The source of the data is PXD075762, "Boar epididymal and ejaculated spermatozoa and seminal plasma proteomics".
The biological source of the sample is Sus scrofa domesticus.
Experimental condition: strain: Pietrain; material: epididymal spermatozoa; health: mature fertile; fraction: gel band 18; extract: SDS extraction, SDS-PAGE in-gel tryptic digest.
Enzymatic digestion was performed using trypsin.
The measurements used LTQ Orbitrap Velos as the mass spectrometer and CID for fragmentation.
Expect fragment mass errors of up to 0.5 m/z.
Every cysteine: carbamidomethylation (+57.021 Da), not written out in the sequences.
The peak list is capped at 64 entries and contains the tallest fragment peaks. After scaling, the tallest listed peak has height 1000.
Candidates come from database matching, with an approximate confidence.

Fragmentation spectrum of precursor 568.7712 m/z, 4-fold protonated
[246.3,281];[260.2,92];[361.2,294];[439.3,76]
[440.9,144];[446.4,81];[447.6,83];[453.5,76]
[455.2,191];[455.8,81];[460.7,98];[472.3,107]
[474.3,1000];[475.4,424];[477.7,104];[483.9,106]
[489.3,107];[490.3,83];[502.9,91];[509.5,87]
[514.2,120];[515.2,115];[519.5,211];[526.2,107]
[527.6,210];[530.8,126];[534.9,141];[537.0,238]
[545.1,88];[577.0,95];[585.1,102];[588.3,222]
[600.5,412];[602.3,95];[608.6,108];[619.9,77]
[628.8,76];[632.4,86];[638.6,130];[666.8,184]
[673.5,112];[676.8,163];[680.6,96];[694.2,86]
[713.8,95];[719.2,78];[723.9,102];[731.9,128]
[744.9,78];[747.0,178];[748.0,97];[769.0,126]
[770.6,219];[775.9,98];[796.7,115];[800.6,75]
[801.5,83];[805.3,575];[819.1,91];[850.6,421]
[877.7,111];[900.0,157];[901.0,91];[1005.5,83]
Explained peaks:
y2 +AR: 246.3
y3 +D: 361.2
y4 +L: 474.3
y8²⁺: 453.5
b10²⁺: 619.9
b13²⁺ +EGD: 770.6
b14²⁺ +C: 850.6
b15²⁺ +V: 900.0
b15³⁺: 600.5
y4+i: 475.4
Candidate sequences:
1) CCVIRDHLLAEGDCVLDAR (0.99)
Modifications: only the fixed ones | Molecular formula: C92H154N30O31S3 | Theoretical neutral mass: 2271.0558 Da | Precursor error: -0.1 ppm | Share of listed intensity explained: 34% | Bond coverage: 7 of 18 | Species: Sus scrofa | Measured neutral mass: 2271.056 Da